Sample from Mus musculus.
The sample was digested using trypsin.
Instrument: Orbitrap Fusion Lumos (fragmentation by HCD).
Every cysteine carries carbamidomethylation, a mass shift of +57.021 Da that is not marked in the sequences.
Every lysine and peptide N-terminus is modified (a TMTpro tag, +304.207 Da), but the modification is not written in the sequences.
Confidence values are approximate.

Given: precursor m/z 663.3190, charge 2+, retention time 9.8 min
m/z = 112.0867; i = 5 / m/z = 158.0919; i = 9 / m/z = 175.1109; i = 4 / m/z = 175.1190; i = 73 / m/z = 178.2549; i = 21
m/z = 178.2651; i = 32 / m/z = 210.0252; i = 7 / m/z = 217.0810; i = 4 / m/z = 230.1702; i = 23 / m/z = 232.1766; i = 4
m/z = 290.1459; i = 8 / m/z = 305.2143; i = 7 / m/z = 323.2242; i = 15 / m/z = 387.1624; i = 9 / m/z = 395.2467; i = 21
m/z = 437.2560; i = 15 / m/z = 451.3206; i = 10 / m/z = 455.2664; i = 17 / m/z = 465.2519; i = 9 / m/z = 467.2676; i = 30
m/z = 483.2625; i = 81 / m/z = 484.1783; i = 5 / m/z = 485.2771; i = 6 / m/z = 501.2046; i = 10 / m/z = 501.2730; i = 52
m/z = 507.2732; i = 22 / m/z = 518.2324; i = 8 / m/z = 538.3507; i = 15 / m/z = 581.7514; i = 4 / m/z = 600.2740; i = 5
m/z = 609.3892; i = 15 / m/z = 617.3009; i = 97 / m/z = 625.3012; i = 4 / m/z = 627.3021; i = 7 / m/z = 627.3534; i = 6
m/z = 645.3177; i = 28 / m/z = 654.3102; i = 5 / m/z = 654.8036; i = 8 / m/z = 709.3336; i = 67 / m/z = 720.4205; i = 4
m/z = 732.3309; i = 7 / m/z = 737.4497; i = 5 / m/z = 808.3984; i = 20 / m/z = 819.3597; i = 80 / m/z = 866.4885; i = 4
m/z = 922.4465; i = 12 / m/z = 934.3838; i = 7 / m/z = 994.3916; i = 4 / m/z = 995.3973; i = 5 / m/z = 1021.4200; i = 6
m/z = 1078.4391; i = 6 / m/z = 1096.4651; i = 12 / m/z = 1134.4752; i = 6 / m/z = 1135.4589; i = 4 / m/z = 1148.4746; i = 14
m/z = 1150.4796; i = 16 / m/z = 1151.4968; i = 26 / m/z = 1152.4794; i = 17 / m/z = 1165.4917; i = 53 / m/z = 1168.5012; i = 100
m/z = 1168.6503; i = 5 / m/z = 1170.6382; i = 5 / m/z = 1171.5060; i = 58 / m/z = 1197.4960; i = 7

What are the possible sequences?
SDSDVNNDR
Estimated probability: 99%
Not ruled out: none in contention

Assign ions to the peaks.
* 112.0867 = immonium R-NH3
* 158.0919 = y1-NH3
* 175.1190 = y1
* 290.1459 = y2
* 305.2143 = whole tag
* 387.1624 = y3-NH3
* 501.2046 = y4-NH3
* 507.2732 = b2
* 518.2324 = y4
* 600.2740 = y5-NH3
* 617.3009 = y5
* 654.3102 = precursor-H2O^2+
* 654.8036 = precursor-NH3^2+
* 709.3336 = b4
* 732.3309 = y6
* 808.3984 = b5
* 819.3597 = y7
* 922.4465 = b6
* 934.3838 = y8

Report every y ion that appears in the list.
y1, y2, y4, y5, y6, y7 and y8.